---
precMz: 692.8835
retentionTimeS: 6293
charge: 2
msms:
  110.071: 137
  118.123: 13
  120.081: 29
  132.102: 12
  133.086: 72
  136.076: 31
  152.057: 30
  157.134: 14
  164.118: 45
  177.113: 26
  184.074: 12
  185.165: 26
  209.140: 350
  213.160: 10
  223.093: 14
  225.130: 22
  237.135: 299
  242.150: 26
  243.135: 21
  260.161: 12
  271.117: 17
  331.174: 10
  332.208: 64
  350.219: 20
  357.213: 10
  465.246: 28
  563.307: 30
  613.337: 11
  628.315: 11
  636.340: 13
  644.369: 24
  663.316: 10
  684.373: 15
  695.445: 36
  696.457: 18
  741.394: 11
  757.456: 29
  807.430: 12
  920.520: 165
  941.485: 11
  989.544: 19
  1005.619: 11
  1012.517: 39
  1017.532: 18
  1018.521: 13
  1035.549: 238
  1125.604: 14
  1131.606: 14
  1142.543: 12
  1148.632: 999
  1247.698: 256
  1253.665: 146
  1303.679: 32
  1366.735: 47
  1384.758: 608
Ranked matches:
1. HVIDYIRDLQL (0.99)
Modified residues: none
Formula: C63H101N17O18
Matched intensity: 87%
Observed mass: 1383.752 Da
Assigned peaks: y1 (132.102); y2 (260.161); y5 (644.369); y6 (757.456); y7 (920.520); y8 (1035.549); y9 (1148.632); y10 (1247.698); b2 (237.135); b3 (350.219); b4 (465.246); b5 (628.315); b6 (741.394); b8 (1012.517); b9 (1125.604); b9 2+ (563.307); b10 (1253.665); y2-H2O (242.150); y2-NH3 (243.135); y8-H2O (1017.532); y8-NH3 (1018.521); y9-NH3 (1131.606); b3-H2O (332.208); a2 (209.140); p-NH3 2+ (684.373); p (1384.758); internal VI-CO (185.165); internal VI (213.160); immonium H (110.071); immonium Y (136.076)

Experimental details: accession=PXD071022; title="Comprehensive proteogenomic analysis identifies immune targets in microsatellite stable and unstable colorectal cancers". Species sampled: Homo sapiens. HLA class I immunopeptidomics of primary colorectal tumours was combined with matched RNA-seq. The aim was to find tumour-associated and aberrantly expressed tumour-specific antigens, and to test whether microsatellite-stable tumours are antigen poor compared with microsatellite-unstable ones. Each tumour gave one immunoprecipitation, injected twice. The sample: material: primary tumor tissue (rectum); clinical group: rectum adenocarcinoma; extract: HLA class I peptides (W6/32 immunoprecipitation). No digest: the peptides were measured without adding a protease. These spectra were measured on Orbitrap Ascend.